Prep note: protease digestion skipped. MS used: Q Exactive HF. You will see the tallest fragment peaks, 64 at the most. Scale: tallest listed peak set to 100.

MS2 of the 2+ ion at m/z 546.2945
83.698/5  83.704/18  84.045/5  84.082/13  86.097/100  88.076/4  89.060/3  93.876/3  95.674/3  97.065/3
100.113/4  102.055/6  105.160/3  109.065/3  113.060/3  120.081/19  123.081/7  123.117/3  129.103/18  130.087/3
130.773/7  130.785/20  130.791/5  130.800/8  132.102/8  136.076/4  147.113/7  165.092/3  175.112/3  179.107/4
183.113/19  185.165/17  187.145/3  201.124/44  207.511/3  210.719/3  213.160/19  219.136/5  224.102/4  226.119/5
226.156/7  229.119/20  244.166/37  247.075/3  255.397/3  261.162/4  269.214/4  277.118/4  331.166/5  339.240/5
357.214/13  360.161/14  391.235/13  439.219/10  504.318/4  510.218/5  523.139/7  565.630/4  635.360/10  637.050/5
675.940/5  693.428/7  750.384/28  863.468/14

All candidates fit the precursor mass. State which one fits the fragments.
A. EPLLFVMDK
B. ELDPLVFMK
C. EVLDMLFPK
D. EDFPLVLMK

The answer is EVLDMLFPK, option C.

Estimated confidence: very strong
Assigned peaks: 84.045 Imm-E-H2O | 84.082 Imm-K-NH3 | 86.097 Imm-L/I | 102.055 a1 | 120.081 Imm-F | 129.103 y1-H2O | 130.087 y1-NH3 | 147.113 y1 | 185.165 int(VL-CO) | 201.124 a2 | 213.160 int(VL) | 226.156 y2-H2O | 229.119 b2 | 244.166 y2 | 247.075 int(DM) | 261.162 int(LF) | 360.161 int(LDM) | 391.235 y3 | 439.219 b4-H2O | 504.318 y4 | 635.360 y5 | 750.384 y6 | 863.468 y7